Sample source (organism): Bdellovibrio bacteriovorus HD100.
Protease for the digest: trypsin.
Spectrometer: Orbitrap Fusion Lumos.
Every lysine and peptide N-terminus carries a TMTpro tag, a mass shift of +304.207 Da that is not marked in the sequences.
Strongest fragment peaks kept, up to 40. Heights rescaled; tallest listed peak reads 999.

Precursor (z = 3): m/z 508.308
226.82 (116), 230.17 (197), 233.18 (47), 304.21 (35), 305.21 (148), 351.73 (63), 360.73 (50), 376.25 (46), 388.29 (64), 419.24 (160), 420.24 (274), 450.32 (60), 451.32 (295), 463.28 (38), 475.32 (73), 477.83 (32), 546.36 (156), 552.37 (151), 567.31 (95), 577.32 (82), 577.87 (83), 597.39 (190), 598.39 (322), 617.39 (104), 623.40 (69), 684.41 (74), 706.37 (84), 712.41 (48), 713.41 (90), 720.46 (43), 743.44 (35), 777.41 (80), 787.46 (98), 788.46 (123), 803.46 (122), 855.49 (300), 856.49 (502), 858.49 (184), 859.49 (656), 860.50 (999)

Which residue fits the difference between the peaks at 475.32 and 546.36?
Peak-to-peak difference 71.04; matches alanine (A), residue mass 71.04.

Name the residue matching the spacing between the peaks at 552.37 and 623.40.
Observed 71.03, residue mass 71.04, matched to alanine (A).

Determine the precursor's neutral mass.
M = (m/z − 1.00728) × 3 = 1521.902 Da.

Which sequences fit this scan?
AVAAADPATK
How sure: 99%

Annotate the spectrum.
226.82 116 unassigned
230.17 197 unassigned
233.18 47 unassigned
304.21 35 unassigned
305.21 148 cleaved tag
351.73 63 y(4)-H2O(2+)
360.73 50 y(4)(2+)
376.25 46 b(1)
388.29 64 unassigned
419.24 160 unassigned
420.24 274 unassigned
450.32 60 unassigned
451.32 295 y(1)
463.28 38 unassigned
475.32 73 b(2)
477.83 32 unassigned
546.36 156 b(3)
552.37 151 y(2)
567.31 95 unassigned
577.32 82 unassigned
577.87 83 unassigned
597.39 190 unassigned
598.39 322 unassigned
617.39 104 b(4)
623.40 69 y(3)
684.41 74 unassigned
706.37 84 unassigned
712.41 48 unassigned
713.41 90 unassigned
720.46 43 y(4)
743.44 35 unassigned
777.41 80 unassigned
787.46 98 unassigned
788.46 123 unassigned
803.46 122 b(6)
855.49 300 unassigned
856.49 502 unassigned
858.49 184 unassigned
859.49 656 unassigned
860.50 999 unassigned

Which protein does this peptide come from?
Adventurous gliding motility protein R (B9G79_14325, A0A1Z3NDL7), residues 140 to 149 (other genes whose proteins hold it: 2).

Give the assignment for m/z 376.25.
Peak at m/z 376.25, assigned b(1): the first residue (A), charge 1+.